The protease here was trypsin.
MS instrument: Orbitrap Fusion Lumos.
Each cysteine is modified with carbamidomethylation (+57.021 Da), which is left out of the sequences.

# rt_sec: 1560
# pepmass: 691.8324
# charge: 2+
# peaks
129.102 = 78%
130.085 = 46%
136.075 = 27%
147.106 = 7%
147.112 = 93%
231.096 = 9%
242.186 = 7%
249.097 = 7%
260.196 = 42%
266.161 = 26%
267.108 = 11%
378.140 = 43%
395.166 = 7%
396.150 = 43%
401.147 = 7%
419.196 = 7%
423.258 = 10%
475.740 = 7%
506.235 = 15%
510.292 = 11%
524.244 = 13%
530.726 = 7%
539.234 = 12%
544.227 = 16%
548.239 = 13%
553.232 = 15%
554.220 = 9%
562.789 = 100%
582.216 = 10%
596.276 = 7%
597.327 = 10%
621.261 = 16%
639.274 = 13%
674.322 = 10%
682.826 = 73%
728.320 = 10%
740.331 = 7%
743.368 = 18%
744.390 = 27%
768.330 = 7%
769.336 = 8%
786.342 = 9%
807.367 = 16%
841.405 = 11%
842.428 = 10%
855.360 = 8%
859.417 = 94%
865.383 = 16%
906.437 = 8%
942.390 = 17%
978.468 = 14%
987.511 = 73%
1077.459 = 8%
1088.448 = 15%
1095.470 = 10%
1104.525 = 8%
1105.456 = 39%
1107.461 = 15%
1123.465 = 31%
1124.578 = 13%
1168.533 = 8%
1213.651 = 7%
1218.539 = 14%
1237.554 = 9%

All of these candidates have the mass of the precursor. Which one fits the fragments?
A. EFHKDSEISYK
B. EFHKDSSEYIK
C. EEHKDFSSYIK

Answer: C
Count of matched b and y ions: 3 for A, 5 for B and 15 for C.

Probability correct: 0.99
Marked peaks:
m/z 562.789: y9(2+)
m/z 859.417: y7
m/z 147.112: y1
m/z 129.102: y1-H2O
m/z 682.826: prec-H2O(2+)
m/z 987.511: y8
m/z 130.085: y1-NH3
m/z 378.140: b3-H2O
m/z 396.150: b3
m/z 260.196: y2
m/z 1105.456: b9-H2O
m/z 1123.465: b9
m/z 136.075: immonium Y
m/z 744.390: y6
m/z 266.161: internal HK
m/z 942.390: b8-H2O
m/z 621.261: b5-H2O
m/z 553.232: b9-H2O(2+)
m/z 506.235: b4-H2O
m/z 1218.539: b10-H2O
m/z 1124.578: y9
m/z 524.244: b4
m/z 639.274: b5
m/z 510.292: y4
m/z 267.108: internal EH
m/z 841.405: y7-H2O
m/z 423.258: y3
m/z 597.327: y5
m/z 1095.470: a9
m/z 786.342: b6
m/z 231.096: a2
m/z 855.360: b7-H2O
m/z 242.186: y2-H2O
m/z 249.097: internal EH-H2O
m/z 768.330: b6-H2O